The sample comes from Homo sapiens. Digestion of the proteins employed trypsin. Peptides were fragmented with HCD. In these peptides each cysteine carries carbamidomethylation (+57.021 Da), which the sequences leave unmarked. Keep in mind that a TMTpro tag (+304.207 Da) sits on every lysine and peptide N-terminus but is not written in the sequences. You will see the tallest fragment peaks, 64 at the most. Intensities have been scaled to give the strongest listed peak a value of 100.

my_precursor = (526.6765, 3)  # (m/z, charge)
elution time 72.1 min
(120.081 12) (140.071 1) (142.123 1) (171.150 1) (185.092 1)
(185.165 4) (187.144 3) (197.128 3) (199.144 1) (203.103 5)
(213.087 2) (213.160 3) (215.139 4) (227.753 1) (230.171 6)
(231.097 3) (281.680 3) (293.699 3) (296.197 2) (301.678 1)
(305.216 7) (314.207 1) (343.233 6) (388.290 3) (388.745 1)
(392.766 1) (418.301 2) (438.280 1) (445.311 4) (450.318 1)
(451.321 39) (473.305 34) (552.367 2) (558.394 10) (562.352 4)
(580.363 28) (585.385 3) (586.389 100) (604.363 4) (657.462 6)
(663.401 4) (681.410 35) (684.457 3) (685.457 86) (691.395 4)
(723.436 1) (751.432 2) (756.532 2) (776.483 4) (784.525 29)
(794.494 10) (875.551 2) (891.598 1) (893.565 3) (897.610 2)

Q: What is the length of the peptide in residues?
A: The peptide has 9 residues.

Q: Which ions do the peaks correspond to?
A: b3 at 586.389, b4 at 685.457, y1 at 451.321, y3 at 681.410, b2 at 473.305, b5 at 784.525, y2 at 580.363, y4 at 794.494, a3 at 558.394, intact tag at 305.216, a4 at 657.462, int. TE-28 at 203.103, y4-18 at 776.483, y2-18 at 562.352, a2 at 445.311, int. LV-28 at 185.165, y3-18 at 663.401, int. LT at 215.139, y2-18^2 at 281.680, int. LT-18 at 197.128, int. LV at 213.160, int. LT-28 at 187.144, int. TE at 231.097, y5 at 893.565, b6 at 897.610, int. VLT-18 at 296.197, a5 at 756.532, int. TE-18 at 213.087, y5-18 at 875.551, y5-18^2 at 438.280, int. VV-28 at 171.150, int. VLT at 314.207, y4-18^2 at 388.745, int. VV at 199.144

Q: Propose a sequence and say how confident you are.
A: PALVVLTEK
Probability correct: 99%